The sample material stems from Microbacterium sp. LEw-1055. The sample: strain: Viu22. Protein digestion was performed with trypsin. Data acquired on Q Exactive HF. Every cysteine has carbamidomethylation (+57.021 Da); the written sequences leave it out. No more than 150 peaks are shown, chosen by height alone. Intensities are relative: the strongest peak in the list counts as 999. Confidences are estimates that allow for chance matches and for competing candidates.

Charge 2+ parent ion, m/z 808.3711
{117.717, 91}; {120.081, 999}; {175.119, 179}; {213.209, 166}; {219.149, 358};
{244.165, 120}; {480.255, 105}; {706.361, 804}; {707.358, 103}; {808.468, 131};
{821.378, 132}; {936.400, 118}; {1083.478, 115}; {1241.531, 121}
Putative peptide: FVQGTFDDPESFAR
Est. probability: 0.99
Mods: none; Formula: C73H102N18O24; Theoretical neutral mass: 1614.7314 Da; Matched intensity: 86%; Backbone bonds with an ion: 7 of 13; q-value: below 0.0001; Neutral mass: 1614.728 Da; Order not fixed by the main ion series: F1-Q3, G4-T5, P9-E10, S11-A13
Fragment annotation: 120.081 immonium F, 706.361 y6, 219.149 a2, 175.119 y1, 821.378 y7, 1241.531 y11, 936.400 y8, 1083.478 y9, 480.255 y4, 707.358 y6 M+1